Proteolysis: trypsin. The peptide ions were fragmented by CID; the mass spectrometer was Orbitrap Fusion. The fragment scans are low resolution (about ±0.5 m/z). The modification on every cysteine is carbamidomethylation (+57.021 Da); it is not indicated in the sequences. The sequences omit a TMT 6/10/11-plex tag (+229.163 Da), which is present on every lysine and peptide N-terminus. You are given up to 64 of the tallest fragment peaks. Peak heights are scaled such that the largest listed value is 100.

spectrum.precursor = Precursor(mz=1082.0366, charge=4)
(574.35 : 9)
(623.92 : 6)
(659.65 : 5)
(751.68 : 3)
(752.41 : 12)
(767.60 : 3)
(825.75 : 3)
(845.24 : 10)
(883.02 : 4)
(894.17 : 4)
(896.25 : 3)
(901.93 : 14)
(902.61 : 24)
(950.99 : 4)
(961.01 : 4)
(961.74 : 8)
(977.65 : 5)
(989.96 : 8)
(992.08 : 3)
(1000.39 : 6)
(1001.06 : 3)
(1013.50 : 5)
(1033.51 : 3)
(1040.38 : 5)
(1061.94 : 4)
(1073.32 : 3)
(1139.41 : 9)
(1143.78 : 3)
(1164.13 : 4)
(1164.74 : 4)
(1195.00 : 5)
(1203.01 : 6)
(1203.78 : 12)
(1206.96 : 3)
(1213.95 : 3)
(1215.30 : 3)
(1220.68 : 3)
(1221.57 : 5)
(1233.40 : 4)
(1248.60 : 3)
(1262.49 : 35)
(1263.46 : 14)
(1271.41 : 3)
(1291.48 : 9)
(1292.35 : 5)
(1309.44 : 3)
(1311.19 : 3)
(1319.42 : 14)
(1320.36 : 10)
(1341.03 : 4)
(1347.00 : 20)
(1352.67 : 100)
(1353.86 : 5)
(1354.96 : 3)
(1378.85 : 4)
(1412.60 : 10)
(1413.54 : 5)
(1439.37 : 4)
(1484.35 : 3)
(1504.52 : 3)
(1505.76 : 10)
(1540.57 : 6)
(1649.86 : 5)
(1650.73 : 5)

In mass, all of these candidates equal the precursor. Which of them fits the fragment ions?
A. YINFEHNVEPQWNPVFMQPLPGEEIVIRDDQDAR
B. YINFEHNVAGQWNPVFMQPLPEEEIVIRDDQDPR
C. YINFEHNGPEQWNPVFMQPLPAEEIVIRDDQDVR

Answer: B (YINFEHNVAGQWNPVFMQPLPEEEIVIRDDQDPR).

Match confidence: confident, 99%
Interpreted peaks:
574.35	b7²⁺
623.92	b8²⁺
767.60	b4
845.24	b12²⁺
901.93	b13²⁺
961.01	y16²⁺
1033.51	b6
1139.41	b17²⁺
1164.13	y19²⁺
1203.01	b18²⁺
1262.49	y21²⁺
1319.42	y22²⁺